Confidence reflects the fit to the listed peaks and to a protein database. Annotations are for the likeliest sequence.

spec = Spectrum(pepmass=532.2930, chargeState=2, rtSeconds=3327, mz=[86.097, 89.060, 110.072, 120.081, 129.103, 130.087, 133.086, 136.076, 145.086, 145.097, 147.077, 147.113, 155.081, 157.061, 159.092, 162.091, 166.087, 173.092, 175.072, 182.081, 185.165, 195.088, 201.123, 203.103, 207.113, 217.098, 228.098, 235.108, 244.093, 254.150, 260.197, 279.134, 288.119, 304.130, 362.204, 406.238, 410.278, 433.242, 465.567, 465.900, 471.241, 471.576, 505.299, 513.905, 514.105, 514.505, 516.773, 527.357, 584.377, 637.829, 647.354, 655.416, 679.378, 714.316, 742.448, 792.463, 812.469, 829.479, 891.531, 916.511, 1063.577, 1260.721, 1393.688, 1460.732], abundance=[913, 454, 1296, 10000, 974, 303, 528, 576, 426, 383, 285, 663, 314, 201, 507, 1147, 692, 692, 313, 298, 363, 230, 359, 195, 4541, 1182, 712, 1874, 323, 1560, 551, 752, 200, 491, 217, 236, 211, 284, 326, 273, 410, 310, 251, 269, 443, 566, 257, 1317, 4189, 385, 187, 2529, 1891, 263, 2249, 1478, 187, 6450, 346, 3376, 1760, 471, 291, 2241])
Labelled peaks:
y1 147.113
y2 260.197
y5 527.357
y6 584.377
y7 655.416
y8 742.448
y9 829.479
y10 916.511
b2 235.108
y1-H2O 129.103
y1-NH3 130.087
y9-H2O++ 406.238
b2-H2O 217.098
b3-H2O 304.130
a2 207.113
parent 1063.577
int(SS-CO) 147.077
int(GP) 155.081
int(SS-H2O) 157.061
int(SS) 175.072
imm. L/I 86.097
imm. F 120.081
Rank 1: FSSSAGPGLLK
Match confidence: 99%
Modified residues: none
Matched intensity: 66%
Bond coverage: 8 of 10
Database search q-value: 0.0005
Species: Homo sapiens
Precursor neutral mass: 1062.571 Da

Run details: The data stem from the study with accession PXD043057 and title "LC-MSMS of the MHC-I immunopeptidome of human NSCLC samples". The sample was prepared from Homo sapiens. Sample details: material: lung tumor tissue; clinical group: non-small cell lung carcinoma; extract: MHC class I immunoprecipitation (W6/32), eluted peptides. Proteolytic digestion was not part of the sample preparation. The instrument was orbitrap.